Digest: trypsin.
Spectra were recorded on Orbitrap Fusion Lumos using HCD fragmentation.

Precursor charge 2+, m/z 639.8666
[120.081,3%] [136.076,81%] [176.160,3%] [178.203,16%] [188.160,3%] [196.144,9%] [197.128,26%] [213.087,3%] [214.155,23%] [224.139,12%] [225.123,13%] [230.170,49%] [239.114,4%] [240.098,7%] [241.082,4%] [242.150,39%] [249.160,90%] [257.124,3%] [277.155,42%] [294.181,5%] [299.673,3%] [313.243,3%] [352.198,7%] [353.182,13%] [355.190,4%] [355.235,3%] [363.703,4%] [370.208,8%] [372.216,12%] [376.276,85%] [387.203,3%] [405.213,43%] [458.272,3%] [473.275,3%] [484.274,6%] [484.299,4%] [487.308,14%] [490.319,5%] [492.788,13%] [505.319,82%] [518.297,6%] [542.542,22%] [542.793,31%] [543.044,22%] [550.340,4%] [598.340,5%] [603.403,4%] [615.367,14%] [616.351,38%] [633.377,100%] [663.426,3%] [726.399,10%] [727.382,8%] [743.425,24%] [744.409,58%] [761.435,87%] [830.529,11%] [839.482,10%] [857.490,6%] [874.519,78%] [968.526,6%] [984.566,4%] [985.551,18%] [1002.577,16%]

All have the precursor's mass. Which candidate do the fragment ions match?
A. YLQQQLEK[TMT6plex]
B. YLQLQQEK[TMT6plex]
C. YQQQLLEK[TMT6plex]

Choice B, YLQLQQEK[TMT6plex]. b and y ions with a match: 6 for A, 9 for B and 2 for C.

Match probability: 0.99
Peaks accounted for: y1 +K[TMT6plex] = 376.276 | y2 +E = 505.319 | y3 +Q = 633.377 | y4 +Q = 761.435 | y5 +L = 874.519 | y6 +Q = 1002.577 | b2 +YL = 277.155 | b3 +Q = 405.213 | b4 +L = 518.297 | y2-H2O = 487.308 | y3-H2O = 615.367 | y3-NH3 = 616.351 | y4-H2O = 743.425 | y4-NH3 = 744.409 | y4-H2O++ = 372.216 | y5-NH3 = 857.490 | y6-H2O = 984.566 | y6-NH3 = 985.551 | y6-H2O++ = 492.788 | b3-H2O = 387.203 | a2 = 249.160 | internal LQ-CO = 214.155 | internal LQ = 242.150 | internal QQ = 257.124 | internal LQL = 355.235 | internal QLQ = 370.208 | immonium Y = 136.076 | intact tag = 230.170